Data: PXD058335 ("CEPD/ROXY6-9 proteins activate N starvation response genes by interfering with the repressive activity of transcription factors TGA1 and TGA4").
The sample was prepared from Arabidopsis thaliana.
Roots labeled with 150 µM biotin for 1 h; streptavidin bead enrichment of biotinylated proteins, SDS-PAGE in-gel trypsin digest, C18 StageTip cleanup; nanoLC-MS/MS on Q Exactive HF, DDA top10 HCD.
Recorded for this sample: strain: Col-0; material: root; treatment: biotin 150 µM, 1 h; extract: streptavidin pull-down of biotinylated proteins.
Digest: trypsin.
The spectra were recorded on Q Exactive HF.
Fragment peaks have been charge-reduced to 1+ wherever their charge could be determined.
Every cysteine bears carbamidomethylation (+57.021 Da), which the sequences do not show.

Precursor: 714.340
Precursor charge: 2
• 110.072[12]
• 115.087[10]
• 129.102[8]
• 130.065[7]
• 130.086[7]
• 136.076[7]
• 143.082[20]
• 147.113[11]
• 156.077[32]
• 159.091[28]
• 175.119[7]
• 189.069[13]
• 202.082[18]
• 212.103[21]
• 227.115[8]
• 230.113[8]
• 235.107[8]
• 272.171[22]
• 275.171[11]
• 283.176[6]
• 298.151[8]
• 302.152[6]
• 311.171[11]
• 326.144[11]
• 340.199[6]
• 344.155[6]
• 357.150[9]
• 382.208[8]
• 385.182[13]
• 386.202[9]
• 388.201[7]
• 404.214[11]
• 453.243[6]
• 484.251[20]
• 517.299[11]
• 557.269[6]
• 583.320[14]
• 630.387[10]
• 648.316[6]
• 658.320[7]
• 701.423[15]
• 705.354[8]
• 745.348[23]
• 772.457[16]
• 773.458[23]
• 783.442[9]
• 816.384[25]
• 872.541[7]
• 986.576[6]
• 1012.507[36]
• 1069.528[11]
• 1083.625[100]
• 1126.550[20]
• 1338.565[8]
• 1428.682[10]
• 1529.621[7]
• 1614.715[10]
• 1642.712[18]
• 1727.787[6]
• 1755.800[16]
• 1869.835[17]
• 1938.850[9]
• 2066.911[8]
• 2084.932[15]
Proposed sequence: MGLGGPVASTSLSGGH
ID confidence: 0.90
Elemental formula: C59H98N18O21S
Share of listed intensity explained: 29%
Bond coverage: 10 of 15
Precursor neutral mass: 1426.665 Da
Residues whose order the peaks leave open: M1-G2, P6-V7, S11-L12, S13-G15
Labelled peaks: 1012.51 -> y11, 156.08 -> y1, 816.38 -> y9, 745.35 -> y8, 212.10 -> internal-GGP, 1126.55 -> y13, 202.08 -> internal-SGG, 189.07 -> b2, 110.07 -> imm H, 1069.53 -> y12, 311.17 -> internal-GGPV, 357.15 -> y4, 658.32 -> y7, 557.27 -> y6, 302.15 -> b3